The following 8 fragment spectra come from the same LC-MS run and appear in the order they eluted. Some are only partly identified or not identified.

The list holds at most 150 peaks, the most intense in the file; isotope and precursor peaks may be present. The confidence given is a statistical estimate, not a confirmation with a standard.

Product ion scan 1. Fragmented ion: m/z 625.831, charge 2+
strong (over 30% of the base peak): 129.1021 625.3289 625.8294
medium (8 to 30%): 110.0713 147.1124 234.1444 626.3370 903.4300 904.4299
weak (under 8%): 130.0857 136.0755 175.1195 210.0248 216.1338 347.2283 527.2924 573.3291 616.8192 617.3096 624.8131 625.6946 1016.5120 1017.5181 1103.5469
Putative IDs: {"RLQEFGGDISK picked at isotope +1": "very likely, 90%"}
Mods: none
Cleavages seen: 4 of 10
Protein match: Protein kinase (yeaG, Q88QU0)
Fragment assignments: y1 147.11; y2 234.14; y3 347.23; b4 527.29; b8 903.43; b9 1016.51; b10 1103.55; y1-18 129.10; y1-17 130.09; y2-18 216.13; p-17^2 616.82; p^2 625.33; p^2 M+1 625.83; p^2 M+2 626.34; b8 M+1 904.43; b9 M+1 1017.52

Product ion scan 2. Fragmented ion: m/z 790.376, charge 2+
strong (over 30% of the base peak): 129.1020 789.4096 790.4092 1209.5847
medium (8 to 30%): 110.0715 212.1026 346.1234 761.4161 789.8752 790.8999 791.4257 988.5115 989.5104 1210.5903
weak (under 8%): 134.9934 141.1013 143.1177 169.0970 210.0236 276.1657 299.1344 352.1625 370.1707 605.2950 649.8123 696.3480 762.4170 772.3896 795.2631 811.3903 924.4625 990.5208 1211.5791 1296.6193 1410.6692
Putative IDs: {"APNSPGMLDESYGLK picked at isotope +1": "very likely, 90%"}
Mods: none
Cleavages seen: 6 of 14
Protein match: Z-ring associated protein G (PP_1309, Q88NA3)
Fragment assignments: y6 696.35; y7 811.39; y8 924.46; y11 1209.58; y11^2 605.30; y12 1296.62; y13 1410.67; b2 169.10; b4 370.17; y1-18 129.10; b4-18 352.16; a2 141.10; p^2 789.88; int. PNS 299.13; y11 M+1 1210.59

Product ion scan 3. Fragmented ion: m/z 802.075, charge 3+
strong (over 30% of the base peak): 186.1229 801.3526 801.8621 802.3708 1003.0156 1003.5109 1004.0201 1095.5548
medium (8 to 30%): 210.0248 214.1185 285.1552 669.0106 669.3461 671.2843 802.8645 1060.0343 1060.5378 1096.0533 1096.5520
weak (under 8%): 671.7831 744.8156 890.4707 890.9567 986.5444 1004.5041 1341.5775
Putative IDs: {"NVANPQGFGEGKEREIFNQIR picked at isotope +1": "toss-up, 60%"}
Fragment assignments: y17^2 1003.02; y18^2 1060.03; y19^2 1095.55; b2 214.12; b3 285.16; a2 186.12; y17^2 M+1 1003.51; y17^2 M+2 1004.02; y18^2 M+1 1060.54; y19^2 M+1 1096.05; y19^2 M+2 1096.55

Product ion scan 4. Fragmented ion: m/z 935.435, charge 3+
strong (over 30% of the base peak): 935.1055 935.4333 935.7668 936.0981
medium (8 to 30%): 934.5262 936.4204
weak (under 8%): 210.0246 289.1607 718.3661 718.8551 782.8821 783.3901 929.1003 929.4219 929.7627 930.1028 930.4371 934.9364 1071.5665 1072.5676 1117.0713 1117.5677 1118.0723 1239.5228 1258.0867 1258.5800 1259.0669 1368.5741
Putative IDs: {"LSEYSRDC(cam)LDELRAETGINYENR picked at isotope +1": "toss-up, 60%"}
Fragment assignments: y2 289.16; y12^2 718.37; y13^2 782.88; b10 1239.52; b11 1368.57; b21^2 1258.09; p-18^3 929.10; p-17^3 929.42; p^3 935.11; y13^2 M+1 783.39; p-17^3 M+1 929.76; p-17^3 M+2 930.10; p-17^3 M+3 930.44; p^3 M+1 935.43; p^3 M+2 935.77; p^3 M+3 936.10; b21^2 M+1 1258.58

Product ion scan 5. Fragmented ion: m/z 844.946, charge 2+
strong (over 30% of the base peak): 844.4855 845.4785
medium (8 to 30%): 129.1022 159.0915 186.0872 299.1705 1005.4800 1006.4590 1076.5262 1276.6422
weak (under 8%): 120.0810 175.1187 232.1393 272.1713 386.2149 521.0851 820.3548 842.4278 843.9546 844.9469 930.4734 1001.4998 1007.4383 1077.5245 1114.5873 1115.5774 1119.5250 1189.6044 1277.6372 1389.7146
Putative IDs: {"GQILSLAYNGWVNPR picked at isotope +1": "near certain, 99%"}
Mods: none
Cleavages seen: 10 of 14
Protein match: Uncharacterized protein (PP_5464, A0A140FW13)
Fragment assignments: y1 175.12; y2 272.17; y3 386.21; y7 842.43; y8 1005.48; y9 1076.53; y10 1189.60; y11 1276.64; y12 1389.71; b2 186.09; b3 299.17; immonium W 159.09; y9 M+1 1077.52; y11 M+1 1277.64

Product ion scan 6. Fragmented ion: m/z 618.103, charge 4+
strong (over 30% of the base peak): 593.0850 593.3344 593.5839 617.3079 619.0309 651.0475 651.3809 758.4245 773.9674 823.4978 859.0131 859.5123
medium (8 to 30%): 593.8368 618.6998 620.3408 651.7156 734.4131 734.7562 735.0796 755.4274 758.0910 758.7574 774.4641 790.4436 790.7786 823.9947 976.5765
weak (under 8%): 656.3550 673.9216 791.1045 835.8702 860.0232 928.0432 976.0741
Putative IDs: {"VPAYSPHAVAEHAVALILALNRR picked at isotope +1": "very likely, 90%"}
Mods: none
Cleavages seen: 8 of 22
Protein match: D-lactate dehydrogenase (ldhA, Q88MC4)
Fragment assignments: y12^2 673.92; y14^2 773.97; y15^2 823.50; y16^2 859.01; y18^2 976.07; y18^3 651.05; y20^3 734.41; y21^3 758.09; y22^3 790.44; y22^4 593.09; y22^4 M+1 593.33; y22^4 M+2 593.58; y22^4 M+3 593.84; y18^3 M+1 651.38; y18^3 M+2 651.72; y21^3 M+1 758.42; y21^3 M+2 758.76; y14^2 M+1 774.46; y22^3 M+1 790.78; y15^2 M+1 823.99; y16^2 M+1 859.51; y18^2 M+1 976.58

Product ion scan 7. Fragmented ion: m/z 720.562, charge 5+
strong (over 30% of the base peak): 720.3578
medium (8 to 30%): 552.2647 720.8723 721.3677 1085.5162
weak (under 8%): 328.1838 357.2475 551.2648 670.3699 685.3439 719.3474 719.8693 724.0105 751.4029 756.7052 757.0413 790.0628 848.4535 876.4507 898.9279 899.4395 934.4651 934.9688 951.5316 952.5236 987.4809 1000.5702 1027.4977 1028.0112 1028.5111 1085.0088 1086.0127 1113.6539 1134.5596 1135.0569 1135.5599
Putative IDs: {"VLASAVEMGELEVVDWANSREDMISIDAHAPLK picked at isotope +3": "very likely, 90%"}
Mods: none
Cleavages seen: 9 of 32
Protein match: Metal ion transporter (PP_5322, Q88C61)
Fragment assignments: y3 357.25; y7 751.40; y9 951.53; y17^2 934.47; y18^2 1027.50; y18^3 685.34; y19^2 1085.01; y20^2 1134.56; y20^3 756.71; b7 670.37; b10 987.48; int. EVV 328.18; y20^3 M+1 757.04; y17^2 M+1 934.97; y19^2 M+1 1085.52; y19^2 M+2 1086.01; y20^2 M+1 1135.06; y20^2 M+2 1135.56

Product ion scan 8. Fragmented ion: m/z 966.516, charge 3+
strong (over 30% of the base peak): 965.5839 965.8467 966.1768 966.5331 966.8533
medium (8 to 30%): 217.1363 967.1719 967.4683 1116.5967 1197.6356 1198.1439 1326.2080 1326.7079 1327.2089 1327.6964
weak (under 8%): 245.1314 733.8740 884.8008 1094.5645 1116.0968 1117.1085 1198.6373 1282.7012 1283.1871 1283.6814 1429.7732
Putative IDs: {"MLSGLYGLLRPLDLMQPYRLEMGTK picked at isotope +2": "very likely, 90%"}
Mods: none
Cleavages seen: 6 of 24
Protein match: UPF0246 protein PP_1289 (PP_1289, Q88NC3)
Fragment assignments: y9 1094.56; y12^2 733.87; y19^2 1116.10; y20^2 1197.64; y22^2 1282.70; y23^2 1326.21; b2 245.13; b13 1429.77; a2 217.14; p^3 965.85; p^3 M+1 966.18; y19^2 M+1 1116.60; y20^2 M+1 1198.14; y20^2 M+2 1198.64; y23^2 M+1 1326.71; y23^2 M+2 1327.21

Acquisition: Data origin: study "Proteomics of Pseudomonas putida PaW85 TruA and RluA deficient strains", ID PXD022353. This sample is of Pseudomonas putida KT2440 origin. The proteins underwent trypsin digestion. Acquisition instrument: LTQ Orbitrap XL.